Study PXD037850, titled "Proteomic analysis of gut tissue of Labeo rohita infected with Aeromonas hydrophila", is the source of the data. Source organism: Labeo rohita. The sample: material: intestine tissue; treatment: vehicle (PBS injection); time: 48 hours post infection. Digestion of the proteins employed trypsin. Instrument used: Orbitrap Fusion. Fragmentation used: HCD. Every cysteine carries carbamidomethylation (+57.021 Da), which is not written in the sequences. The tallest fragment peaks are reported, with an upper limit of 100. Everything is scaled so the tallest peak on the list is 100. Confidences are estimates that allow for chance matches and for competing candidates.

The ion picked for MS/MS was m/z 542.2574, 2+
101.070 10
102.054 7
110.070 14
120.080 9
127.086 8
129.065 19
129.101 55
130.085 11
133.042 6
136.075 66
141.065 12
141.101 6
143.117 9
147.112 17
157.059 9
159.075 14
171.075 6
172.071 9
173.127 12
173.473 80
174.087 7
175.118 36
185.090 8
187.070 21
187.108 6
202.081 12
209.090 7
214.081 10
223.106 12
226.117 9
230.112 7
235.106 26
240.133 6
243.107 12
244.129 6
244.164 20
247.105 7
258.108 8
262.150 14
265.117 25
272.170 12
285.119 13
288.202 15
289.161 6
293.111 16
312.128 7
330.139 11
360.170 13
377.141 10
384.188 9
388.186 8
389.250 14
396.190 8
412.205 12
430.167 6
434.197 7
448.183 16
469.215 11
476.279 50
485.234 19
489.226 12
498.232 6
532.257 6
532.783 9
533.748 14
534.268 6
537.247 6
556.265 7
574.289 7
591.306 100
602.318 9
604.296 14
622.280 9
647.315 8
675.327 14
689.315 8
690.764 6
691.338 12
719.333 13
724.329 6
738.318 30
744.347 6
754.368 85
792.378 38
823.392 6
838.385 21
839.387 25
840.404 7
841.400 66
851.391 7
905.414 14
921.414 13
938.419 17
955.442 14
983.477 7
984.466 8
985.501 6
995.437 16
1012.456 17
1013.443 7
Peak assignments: y1 +R 175.118, y2 +L 288.202, y3 +T 389.250, y4 +S 476.279, y5 +D 591.306, y6 +Y 754.368, y7 +S 841.400, y8 +N 955.442, y9 +G 1012.456, b2 +AG 129.065, b3 +N 243.107, b4 +S 330.139, y7-H2O 823.392, y8-NH3 938.419, y8-H2O++ 469.215, y9-NH3 995.437, b4-H2O 312.128, a2 101.070, imm. Y 136.075
Call: AGNSYDSTLR [very strong]
Chemical formula: C44H70N14O18; Calculated mass: 1082.4993 Da; Share of listed intensity explained: 36%; Cleavages seen: 9 of 9; Observed mass: 1082.500 Da; Residues whose order the peaks leave open: none